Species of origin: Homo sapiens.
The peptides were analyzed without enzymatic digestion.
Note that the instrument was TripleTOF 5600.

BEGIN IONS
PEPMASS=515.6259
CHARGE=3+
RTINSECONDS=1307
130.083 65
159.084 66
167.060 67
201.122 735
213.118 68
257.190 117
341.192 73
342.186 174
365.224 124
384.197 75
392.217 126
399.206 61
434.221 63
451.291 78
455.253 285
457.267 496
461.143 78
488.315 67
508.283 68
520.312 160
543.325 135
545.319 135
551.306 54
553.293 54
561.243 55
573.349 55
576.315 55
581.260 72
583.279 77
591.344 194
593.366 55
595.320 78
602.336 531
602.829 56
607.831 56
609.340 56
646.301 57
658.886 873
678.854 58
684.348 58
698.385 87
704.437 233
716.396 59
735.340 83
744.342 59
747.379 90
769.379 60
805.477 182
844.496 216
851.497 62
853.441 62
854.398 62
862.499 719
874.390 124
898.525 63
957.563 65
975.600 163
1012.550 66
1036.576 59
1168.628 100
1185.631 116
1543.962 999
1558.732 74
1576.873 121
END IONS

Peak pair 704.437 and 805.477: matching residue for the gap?
Delta = 101.040; match: threonine (T) (residue mass 101.048).

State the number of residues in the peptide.
A total of 15 residues.

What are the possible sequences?
DLINNLGTIAKSGTK, probability 99%

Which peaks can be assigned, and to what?
y13^2+	658.886
a2	201.122
y9	862.499
y12^2+	602.336
y7	704.437
y9-H2O	844.496
y6	591.344
y8	805.477
y10	975.600
y5	520.312
y11^2+	545.319
y4	392.217
y12-H2O	1185.631
y1-NH3	130.083
y10-H2O	957.563
NNLG internal	399.206
y12^2+ M+1	602.829
y6-H2O	573.349

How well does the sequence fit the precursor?
Referenced to the computed m/z of 515.6263, the error is -0.7 ppm.

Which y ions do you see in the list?
y4, y5, y6, y7, y8, y9, y10, y11, y12 and y13.